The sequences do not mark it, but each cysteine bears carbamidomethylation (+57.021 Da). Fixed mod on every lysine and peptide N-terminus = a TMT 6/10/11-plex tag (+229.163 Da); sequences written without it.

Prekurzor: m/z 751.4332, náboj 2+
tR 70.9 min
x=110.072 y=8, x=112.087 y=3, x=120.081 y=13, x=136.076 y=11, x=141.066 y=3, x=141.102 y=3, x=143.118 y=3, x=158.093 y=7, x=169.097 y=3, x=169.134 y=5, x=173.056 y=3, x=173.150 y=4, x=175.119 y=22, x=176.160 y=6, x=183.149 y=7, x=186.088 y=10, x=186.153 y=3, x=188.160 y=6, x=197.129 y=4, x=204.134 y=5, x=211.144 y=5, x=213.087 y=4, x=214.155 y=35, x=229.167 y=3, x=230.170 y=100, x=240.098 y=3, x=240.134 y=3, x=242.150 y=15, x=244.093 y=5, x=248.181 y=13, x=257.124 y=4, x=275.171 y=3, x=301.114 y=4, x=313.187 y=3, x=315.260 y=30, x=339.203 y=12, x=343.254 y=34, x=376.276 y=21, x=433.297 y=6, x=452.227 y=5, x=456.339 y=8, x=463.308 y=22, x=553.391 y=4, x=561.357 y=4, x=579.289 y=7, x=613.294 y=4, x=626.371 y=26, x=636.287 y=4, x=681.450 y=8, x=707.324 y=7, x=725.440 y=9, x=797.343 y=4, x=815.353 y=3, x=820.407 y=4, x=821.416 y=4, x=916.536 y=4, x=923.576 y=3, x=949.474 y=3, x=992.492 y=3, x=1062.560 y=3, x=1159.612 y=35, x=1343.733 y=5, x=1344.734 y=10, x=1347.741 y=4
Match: LPLQIEQFER
Estimated probability: 99%
Mods: only the fixed ones; Precursor error: +1.0 ppm; Share of listed intensity explained: 46%; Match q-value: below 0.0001; Protein match: Global nitrogen regulator (ntcA, P29283); Taxon: Synechococcus elongatus; Precursor neutral mass: 1500.852 Da; Order taken from the database: I5-E6, Q7-E9
Marked peaks: 230.170 [cleaved tag]; 1159.612 [y(9)+]; 343.254 [b(1)+]; 315.260 [a(1)+]; 175.119 [y(1)+]; 120.081 [F immonium]; 339.203 [int(PLQ)]; 681.450 [b(4)+]; 579.289 [y(4)+]; 158.093 [y(1)-NH3+]; 821.416 [y(6)+]; 553.391 [b(3)+]; 1062.560 [y(8)+]; 112.087 [R-NH3 immonium]; 949.474 [y(7)+]; 923.576 [b(6)+]

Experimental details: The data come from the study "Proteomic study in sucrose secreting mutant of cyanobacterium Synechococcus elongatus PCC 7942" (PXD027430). Biological source: Synechococcus elongatus PCC 7942 = FACHB-805. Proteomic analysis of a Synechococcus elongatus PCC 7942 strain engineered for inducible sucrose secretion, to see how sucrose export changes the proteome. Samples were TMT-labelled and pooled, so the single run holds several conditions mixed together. Sample details: strain: PCC 7942. Digested with trypsin. MS/MS acquired on Q Exactive HF.